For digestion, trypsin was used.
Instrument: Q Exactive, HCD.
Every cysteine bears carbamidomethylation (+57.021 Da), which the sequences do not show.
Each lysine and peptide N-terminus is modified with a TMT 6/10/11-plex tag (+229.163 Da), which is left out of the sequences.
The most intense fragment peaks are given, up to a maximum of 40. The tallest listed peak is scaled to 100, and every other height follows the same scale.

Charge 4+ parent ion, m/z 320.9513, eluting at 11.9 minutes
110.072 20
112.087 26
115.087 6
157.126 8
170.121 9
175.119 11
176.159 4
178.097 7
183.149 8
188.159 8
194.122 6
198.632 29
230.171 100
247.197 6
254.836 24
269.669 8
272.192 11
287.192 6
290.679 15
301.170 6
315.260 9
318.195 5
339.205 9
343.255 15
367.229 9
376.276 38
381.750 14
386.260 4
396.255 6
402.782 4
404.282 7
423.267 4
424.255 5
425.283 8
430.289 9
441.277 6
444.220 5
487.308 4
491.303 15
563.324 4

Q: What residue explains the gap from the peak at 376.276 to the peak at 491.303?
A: The step is 115.027; aspartate (D) has residue mass 115.027 and matches it.

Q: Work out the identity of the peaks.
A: [(376.28, "y1 +K"), (491.30, "y2 +D"), (287.19, "b1 +G"), (424.26, "b2 +H"), (290.68, "b3++ +R"), (194.12, "b3+++"), (339.21, "b4++ +P"), (563.32, "b3-NH3"), (396.26, "a2"), (110.07, "immonium H"), (112.09, "immonium R-NH3"), (230.17, "tag ion")]

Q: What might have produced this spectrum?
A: GHRPLDK
Confidence in the match: almost certain, 99%